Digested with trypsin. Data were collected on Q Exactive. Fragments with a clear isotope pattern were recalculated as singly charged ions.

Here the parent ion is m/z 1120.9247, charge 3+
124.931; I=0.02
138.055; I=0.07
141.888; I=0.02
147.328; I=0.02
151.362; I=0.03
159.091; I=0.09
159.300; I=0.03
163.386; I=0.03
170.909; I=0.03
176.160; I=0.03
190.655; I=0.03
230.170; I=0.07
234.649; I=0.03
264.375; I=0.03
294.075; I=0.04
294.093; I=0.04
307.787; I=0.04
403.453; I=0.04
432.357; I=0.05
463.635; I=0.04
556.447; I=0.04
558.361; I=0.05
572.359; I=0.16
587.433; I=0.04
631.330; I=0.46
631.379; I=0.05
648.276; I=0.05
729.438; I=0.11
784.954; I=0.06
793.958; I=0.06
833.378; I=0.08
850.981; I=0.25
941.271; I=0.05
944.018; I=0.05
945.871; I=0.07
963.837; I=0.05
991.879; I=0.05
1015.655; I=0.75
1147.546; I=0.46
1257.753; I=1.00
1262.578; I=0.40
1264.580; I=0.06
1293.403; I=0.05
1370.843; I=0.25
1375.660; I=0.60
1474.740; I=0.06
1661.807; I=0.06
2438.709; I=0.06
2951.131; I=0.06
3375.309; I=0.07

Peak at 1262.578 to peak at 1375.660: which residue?
The match is leucine or isoleucine (L/I): gap 113.082, residue mass 113.084.

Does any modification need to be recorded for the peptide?
Yes. Modification(s): a TMT 6/10/11-plex tag on the N-terminus and a TMT 6/10/11-plex tag on K1.

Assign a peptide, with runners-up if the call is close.
* [+229.1629]-K[+229.1629]LVTDQNISENWVIDSGAVSDWNVGR: high

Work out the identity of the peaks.
m/z 159.09: immonium W
m/z 230.17: intact tag
m/z 572.36: b6²⁺
m/z 587.43: b1
m/z 631.33: y5
m/z 729.44: b9²⁺
m/z 784.95: b10-H2O²⁺
m/z 793.96: b10²⁺
m/z 833.38: y7
m/z 850.98: b11²⁺
m/z 944.02: b12²⁺
m/z 1015.66: b5
m/z 1147.55: y11
m/z 1257.75: b7
m/z 1262.58: y12
m/z 1370.84: b8
m/z 1375.66: y13
m/z 1474.74: y14

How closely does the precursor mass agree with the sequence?
A theoretical m/z of 1120.9245 puts the error at +0.2 ppm.

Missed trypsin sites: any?
1 in total, after K1.